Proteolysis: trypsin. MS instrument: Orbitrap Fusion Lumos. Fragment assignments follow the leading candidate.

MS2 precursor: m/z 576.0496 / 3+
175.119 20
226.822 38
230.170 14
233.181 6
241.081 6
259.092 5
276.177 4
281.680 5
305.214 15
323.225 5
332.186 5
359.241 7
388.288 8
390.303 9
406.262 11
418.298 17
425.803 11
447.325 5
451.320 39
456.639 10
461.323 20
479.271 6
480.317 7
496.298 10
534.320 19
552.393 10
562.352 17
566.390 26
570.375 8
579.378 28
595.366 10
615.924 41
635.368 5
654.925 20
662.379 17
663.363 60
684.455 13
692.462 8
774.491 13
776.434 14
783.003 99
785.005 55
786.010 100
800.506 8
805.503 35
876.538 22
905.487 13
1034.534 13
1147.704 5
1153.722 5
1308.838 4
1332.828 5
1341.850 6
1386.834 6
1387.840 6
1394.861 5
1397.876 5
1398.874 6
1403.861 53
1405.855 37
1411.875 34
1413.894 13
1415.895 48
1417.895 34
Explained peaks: 175.12 (y1) | 359.24 (y3) | 496.30 (y4) | 595.37 (y5) | 805.50 (y7) | 876.54 (y8) | 1308.84 (y9) | 654.93 (y9²⁺) | 418.30 (b1) | 425.80 (b2²⁺) | 461.32 (b3²⁺) | 566.39 (b5²⁺) | 615.92 (b6²⁺) | 684.46 (b7²⁺) | 479.27 (y4-NH3) | 390.30 (a1) | 570.38 (precursor-NH3³⁺) | 305.21 (cleaved tag)
Best match: [TMTpro]-IK[TMTpro]APIVHALR
Match confidence: 0.99
Modifications: a TMTpro tag on the N-terminus and a TMTpro tag on K2
Molecular formula: C68[13C]14H142N18[15N]4O17
Precursor error: -0.3 ppm
Matched intensity: 24%
Backbone bonds with an ion: 7 of 9
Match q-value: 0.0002
Residues whose order the peaks leave open: P4-I5, A8-L9